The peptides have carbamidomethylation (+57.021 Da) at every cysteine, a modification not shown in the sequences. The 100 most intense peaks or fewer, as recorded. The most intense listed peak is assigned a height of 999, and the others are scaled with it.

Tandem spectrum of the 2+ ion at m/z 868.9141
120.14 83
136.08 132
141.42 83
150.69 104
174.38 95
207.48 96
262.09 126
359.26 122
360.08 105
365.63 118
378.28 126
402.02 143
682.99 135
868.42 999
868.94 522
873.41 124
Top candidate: M[Oxidation]NSFTNFEYLDIVK
Match confidence: low
Alternative assignments: none close
Neutral mass: 1735.814 Da
Annotation: y3 (359.26), b2 (262.09), Y immonium (136.08)

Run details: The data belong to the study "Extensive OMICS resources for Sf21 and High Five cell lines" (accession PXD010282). Species in the dataset: Spodoptera frugiperda and Trichoplusia ni. Conditions of this sample: strain: High Five; material: cells; extract: tryptic peptides, high pH reversed-phase prefractionated; method: MaxQuant Andromeda peak list, HCD FTMS. Protease used: trypsin. Charge deconvolution was applied to those fragments whose charge was readable.